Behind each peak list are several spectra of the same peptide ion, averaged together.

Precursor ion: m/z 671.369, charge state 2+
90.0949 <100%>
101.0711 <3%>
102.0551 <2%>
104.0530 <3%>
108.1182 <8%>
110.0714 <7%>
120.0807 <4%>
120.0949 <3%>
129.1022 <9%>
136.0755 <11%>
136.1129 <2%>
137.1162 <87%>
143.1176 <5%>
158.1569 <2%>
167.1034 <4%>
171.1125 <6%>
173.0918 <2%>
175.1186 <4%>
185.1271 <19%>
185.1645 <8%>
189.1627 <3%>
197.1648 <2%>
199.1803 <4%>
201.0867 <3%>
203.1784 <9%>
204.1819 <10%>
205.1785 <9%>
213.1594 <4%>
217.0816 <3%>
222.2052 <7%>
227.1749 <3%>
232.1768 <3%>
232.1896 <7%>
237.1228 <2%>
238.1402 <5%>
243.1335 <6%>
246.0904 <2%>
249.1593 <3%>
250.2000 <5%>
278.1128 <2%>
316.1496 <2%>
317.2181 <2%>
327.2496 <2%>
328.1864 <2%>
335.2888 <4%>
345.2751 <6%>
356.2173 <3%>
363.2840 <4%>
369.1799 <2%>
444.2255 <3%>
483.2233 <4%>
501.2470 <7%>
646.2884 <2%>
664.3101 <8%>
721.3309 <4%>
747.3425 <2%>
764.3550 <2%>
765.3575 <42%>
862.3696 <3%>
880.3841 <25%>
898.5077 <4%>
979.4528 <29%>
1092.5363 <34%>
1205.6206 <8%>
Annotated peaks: immonium M (104.0530) | immonium Y (136.0755) | y(1) (185.1271) | a(2) (222.2052) | b(2)-H2O (232.1896) | int. GGM (246.0904) | b(2) (250.2000) | int. YGG (278.1128) | int. VDT (316.1496) | int. IVD (328.1864) | a(3) (335.2888) | b(3)-H2O (345.2751) | b(3) (363.2840) | y(4) (444.2255) | y(5) (501.2470) | y(6) (664.3101) | y(7)-H2O (747.3425) | y(7) (765.3575) | y(8)-H2O (862.3696) | y(8) (880.3841) | b(8) (898.5077) | y(9) (979.4528) | y(10) (1092.5363) | y(11) (1205.6206)
Best hit: K[+8.0142]IIVDTYGGMAR[+10.0083]
Reliability: secure
Modifications: a heavy SILAC label on K1 and a heavy SILAC label on R12 | Chemical formula: C46[13C]12H98N10[15N]6O17S | Calculated monoisotopic mass: 1340.7241 Da | Matched intensity: 41% | Bonds covered: 9 of 11 | Protein match: S-adenosylmethionine synthase (metK, P0A817)

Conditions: Sample origin: Escherichia coli. Peptides were fragmented with HCD.